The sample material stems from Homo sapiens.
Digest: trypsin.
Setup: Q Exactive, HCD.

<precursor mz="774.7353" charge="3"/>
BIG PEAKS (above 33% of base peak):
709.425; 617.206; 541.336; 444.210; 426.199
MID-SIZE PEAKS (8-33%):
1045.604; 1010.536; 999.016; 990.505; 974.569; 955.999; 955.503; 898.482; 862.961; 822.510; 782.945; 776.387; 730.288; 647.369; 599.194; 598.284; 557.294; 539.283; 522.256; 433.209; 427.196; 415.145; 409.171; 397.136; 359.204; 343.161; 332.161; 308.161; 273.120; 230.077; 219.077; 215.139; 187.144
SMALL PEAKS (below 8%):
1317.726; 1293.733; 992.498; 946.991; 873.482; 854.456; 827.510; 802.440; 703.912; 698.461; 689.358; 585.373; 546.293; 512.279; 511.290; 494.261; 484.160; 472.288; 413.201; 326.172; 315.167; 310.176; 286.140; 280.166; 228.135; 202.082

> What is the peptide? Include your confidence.
1. (pyro)-QTISNAC(cam)GTIGLIHAIANNKDK (99%)

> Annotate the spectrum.
m/z 862.961: y16++
m/z 782.945: y15++
m/z 598.284: b6
m/z 898.482: y17++
m/z 955.999: y18++ M+1
m/z 1010.536: y9
m/z 647.369: y12++
m/z 308.161: b3-H2O
m/z 990.505: y19-NH3++
m/z 999.016: y19++
m/z 273.120: internal SNA
m/z 955.503: y18++
m/z 689.358: y6
m/z 854.456: y16-NH3++
m/z 326.172: b3
m/z 1293.733: y12
m/z 946.991: y18-NH3++
m/z 413.201: b4
m/z 703.912: y13++
m/z 873.482: y8
m/z 802.440: y7
m/z 315.167: internal ISN